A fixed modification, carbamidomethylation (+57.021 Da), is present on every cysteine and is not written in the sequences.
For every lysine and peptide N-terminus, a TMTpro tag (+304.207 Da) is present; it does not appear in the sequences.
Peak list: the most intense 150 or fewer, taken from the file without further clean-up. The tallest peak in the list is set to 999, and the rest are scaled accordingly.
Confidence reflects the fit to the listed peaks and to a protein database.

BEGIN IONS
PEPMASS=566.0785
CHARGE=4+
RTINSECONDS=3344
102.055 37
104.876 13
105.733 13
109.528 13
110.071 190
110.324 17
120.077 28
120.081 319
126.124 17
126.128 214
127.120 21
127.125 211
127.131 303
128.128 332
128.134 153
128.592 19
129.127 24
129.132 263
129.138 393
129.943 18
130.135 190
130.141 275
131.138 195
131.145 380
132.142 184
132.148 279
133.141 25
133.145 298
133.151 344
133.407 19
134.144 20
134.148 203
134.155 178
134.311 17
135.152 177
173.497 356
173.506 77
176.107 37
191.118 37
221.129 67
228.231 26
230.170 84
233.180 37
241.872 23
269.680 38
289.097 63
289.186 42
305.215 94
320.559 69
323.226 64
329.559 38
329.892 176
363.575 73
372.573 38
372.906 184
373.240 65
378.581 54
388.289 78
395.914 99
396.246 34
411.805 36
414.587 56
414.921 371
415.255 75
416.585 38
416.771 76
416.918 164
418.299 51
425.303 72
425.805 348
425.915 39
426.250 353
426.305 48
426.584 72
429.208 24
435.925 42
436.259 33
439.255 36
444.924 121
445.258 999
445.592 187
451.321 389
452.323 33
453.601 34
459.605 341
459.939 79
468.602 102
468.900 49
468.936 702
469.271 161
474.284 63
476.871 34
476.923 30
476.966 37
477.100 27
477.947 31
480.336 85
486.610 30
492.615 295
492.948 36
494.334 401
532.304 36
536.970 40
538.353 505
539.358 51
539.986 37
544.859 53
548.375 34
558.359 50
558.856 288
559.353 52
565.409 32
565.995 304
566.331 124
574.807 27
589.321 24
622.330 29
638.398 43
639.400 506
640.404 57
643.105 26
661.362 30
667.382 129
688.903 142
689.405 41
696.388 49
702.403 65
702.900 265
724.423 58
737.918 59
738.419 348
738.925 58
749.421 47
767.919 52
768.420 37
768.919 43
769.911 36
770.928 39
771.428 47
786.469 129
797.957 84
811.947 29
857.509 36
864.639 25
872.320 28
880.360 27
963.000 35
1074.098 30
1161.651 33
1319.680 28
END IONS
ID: LKHECGAAFTSK, very strong
PTMs: only the fixed ones; Elemental formula: C82[13C]21H168N20[15N]6O27S; Calculated mass: 2260.2820 Da; Precursor error: +1.3 ppm; Bonds covered: 11 of 11
Ion assignments: 102.055 = immonium E; 110.071 = immonium H; 120.081 = immonium F; 126.124 = reporter; 126.128 = reporter; 127.120 = reporter; 127.125 = reporter; 127.131 = reporter; 128.128 = reporter; 128.134 = reporter; 129.127 = reporter; 129.132 = reporter; 129.138 = reporter; 130.135 = reporter; 130.141 = reporter; 131.138 = reporter; 131.145 = reporter; 132.142 = reporter; 132.148 = reporter; 133.141 = reporter; 133.145 = reporter; 133.151 = reporter; 134.144 = reporter; 134.148 = reporter; 134.155 = reporter; 135.152 = reporter; 269.680 = y2++; 289.097 = int CGA; 305.215 = cleaved tag; 329.892 = b3+++; 372.906 = b4+++; 373.240 = b4+++ isotope; 418.299 = b1; 425.805 = b2++; 426.250 = b5+++; 426.305 = b2++ isotope; 426.584 = b5+++ isotope; 445.258 = b6+++; 445.592 = b6+++ isotope; 451.321 = y1; 452.323 = y1 isotope; 468.936 = b7+++; 469.271 = b7+++ isotope; 492.615 = b8+++; 492.948 = b8+++ isotope; 494.334 = b3++; 538.353 = y2; 539.358 = y2 isotope; 558.856 = b4++; 559.353 = b4++ isotope; 639.400 = y3; 640.404 = y3 isotope; 667.382 = b6++; 702.900 = b7++; 738.419 = b8++; 738.925 = b8++ isotope; 786.469 = y4; 811.947 = b9++; 857.509 = y5

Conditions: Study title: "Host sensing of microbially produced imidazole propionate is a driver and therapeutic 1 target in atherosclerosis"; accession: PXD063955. Sample source (organism): Mus musculus. Proteins were cut into peptides with trypsin. Acquisition details: instrument Orbitrap Fusion, fragmentation HCD.